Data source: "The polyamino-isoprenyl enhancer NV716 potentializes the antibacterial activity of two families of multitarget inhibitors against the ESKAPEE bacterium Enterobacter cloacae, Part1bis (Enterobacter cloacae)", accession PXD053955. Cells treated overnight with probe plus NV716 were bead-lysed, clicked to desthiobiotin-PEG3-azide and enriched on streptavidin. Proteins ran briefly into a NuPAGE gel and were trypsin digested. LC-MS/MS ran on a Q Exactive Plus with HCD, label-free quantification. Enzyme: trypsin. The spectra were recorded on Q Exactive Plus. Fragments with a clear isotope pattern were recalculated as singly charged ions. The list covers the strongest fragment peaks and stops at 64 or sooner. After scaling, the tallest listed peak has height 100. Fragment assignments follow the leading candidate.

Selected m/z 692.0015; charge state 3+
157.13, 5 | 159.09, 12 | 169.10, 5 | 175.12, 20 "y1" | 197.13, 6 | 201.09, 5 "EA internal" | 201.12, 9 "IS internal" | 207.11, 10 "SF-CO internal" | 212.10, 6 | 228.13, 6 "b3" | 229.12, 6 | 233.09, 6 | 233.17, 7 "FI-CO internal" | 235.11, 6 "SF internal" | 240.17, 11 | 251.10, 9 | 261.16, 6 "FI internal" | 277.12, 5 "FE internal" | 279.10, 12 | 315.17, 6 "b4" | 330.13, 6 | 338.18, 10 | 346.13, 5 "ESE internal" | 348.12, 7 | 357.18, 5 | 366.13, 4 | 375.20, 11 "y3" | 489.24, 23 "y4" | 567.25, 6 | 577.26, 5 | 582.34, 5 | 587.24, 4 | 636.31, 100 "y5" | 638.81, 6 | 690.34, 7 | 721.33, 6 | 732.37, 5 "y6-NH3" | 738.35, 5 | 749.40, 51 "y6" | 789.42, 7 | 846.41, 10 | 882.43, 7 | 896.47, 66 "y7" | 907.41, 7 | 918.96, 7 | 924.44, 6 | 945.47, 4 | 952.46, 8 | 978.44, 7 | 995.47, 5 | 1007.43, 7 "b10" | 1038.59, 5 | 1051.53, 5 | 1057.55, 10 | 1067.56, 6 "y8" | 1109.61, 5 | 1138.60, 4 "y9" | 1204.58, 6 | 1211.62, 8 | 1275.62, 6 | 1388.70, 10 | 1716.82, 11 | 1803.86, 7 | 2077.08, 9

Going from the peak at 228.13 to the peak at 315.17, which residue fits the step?
Peak-to-peak difference 87.04; matches serine (S), residue mass 87.03.

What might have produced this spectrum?
  GGISFESEEAK(carb)FIFNAER - 90%

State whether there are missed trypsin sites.
No site was missed.

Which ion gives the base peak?
The signal at m/z 636.31 is annotated y5: the last 5 residues (FNAER), charge 1+.

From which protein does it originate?
Ribonuclease R (rnr, A0A330GHU4), residues 425 to 442; it is shared, with other genes numbering 1.

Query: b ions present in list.
b3, b4 and b10.